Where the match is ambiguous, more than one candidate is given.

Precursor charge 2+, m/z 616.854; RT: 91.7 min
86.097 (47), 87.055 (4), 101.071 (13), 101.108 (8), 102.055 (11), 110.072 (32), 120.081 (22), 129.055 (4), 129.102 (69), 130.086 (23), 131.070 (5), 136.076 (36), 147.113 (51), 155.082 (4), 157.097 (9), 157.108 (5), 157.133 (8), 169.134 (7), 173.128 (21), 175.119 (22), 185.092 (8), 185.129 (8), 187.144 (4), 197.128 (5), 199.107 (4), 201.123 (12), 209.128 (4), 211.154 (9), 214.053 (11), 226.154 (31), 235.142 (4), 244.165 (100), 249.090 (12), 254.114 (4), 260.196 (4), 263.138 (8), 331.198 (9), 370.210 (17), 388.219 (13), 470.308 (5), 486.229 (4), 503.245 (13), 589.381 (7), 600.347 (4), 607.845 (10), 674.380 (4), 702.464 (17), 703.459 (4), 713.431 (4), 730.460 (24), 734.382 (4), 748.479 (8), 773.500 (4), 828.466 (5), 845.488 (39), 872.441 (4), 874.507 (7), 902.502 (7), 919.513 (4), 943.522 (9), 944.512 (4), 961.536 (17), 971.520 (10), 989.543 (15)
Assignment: RVTLFLN[Deamidated]GSPK (99%)
Mods: deamidation on N7
Theoretical neutral mass: 1231.6925 Da
Intensity explained: 65%
Backbone bonds with an ion: 6 of 10
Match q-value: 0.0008
Protein match: BTB/POZ domain-containing protein KCTD9 (KCTD9, Q7L273)
Position in protein: 3-13
Taxon: Homo sapiens
Precursor neutral mass: 1231.693 Da
Residues the ladder does not order: R1-L4, F5-L6
Assignments:
m/z 244.165: y2
m/z 129.102: y1-18
m/z 147.113: y1
m/z 86.097: imm(L/I)
m/z 845.488: b7
m/z 226.154: y2-18
m/z 730.460: b6
m/z 130.086: y1-17
m/z 120.081: imm(F)
m/z 173.128: internal VT-28
m/z 370.210: y4-18
m/z 702.464: a6
m/z 989.543: b9
m/z 388.219: y4
m/z 503.245: y5
m/z 201.123: internal VT
m/z 607.845: prec-18^2
m/z 157.097: internal SP-28
m/z 331.198: y3
m/z 101.108: imm(K)
m/z 185.092: internal SP
m/z 902.502: b8
m/z 470.308: b4
m/z 828.466: b7-17
m/z 713.431: b6-17
m/z 600.347: b5-17

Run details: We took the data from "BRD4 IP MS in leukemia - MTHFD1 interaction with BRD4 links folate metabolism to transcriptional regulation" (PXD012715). organism=Homo sapiens. Sample details: strain: MV4-11; material: nuclear extract of leukemia cells; treatment: anti-BRD4 pull-down; extract: BRD4 immunopurification, on-bead digest. Proteins were cut into peptides with trypsin. Fragment spectra were generated by HCD and measured on Q Exactive.